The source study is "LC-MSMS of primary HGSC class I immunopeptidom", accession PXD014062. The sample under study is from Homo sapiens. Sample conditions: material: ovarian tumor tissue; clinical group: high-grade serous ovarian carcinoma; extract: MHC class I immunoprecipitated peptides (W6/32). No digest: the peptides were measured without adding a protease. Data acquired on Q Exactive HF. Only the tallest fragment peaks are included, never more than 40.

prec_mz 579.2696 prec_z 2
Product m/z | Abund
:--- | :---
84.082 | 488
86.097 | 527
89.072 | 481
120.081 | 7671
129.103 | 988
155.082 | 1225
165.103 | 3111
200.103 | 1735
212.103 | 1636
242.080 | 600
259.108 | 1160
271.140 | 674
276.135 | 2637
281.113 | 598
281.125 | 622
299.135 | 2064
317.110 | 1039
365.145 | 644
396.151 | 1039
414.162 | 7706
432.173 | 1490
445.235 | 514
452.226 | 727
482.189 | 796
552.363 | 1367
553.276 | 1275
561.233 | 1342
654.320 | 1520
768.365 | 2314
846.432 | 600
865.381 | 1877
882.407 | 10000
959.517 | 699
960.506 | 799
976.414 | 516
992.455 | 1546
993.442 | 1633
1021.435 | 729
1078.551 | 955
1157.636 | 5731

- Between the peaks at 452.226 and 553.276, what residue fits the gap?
  They sit 101.050 apart, and that matches threonine (T) (residue mass 101.048).

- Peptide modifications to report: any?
  No.

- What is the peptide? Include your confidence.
  FQNNTTNRY (confidence 99%)

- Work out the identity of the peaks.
  452.226 [y3] | 553.276 [y4] | 654.320 [y5] | 768.365 [y6] | 882.407 [y7] | 276.135 [b2] | 865.381 [y7-NH3] | 992.455 [y8-H2O] | 993.442 [y8-NH3] | 259.108 [b2-NH3] | 120.081 [imm. F]

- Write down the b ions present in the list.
  b2.